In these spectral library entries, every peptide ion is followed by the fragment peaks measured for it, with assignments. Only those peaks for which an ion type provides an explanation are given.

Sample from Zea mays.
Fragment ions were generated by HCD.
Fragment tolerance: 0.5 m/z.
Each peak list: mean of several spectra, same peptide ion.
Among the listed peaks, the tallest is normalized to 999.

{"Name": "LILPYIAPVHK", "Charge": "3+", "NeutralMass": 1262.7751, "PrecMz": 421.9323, "mz": [135.96, 147.05, 199.21, 209.29, 227.27, 266.17, 284.24, 340.25, 462.68, 480.36, 481.33, 551.41, 664.49, 827.60, 828.69], "intensity": [714, 186, 999, 179, 588, 516, 941, 157, 411, 958, 168, 544, 546, 449, 163], "ann": ["immonium Y", "y1", "a2", "b2-H2O", "b2", "y2-H2O", "y2", "b3", "y8^2", "y4", "y4 isotope", "y5", "y6", "y7", "y7 isotope"]}
ID confidence: very high

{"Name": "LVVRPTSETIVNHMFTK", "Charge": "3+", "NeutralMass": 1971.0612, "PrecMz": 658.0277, "mz": [147.13, 395.16, 663.25, 724.07, 753.40, 760.37, 777.35, 778.33, 876.37, 877.38, 880.57, 882.43, 883.41, 930.20, 965.48, 966.53, 983.48, 984.47, 989.46, 1309.68], "intensity": [429, 319, 302, 397, 408, 251, 620, 328, 927, 383, 585, 701, 404, 286, 505, 254, 999, 584, 194, 257], "ann": ["y1", "y3", "y5", "b13^2", "b7", "y6-NH3", "y6", "y6 isotope", "y7", "y7 isotope", "y15^2", "b8", "b8 isotope", "y16^2", "b9-H2O", "b9-H2O isotope", "b9", "b9 isotope", "y8", "b12"]}
ID confidence: very high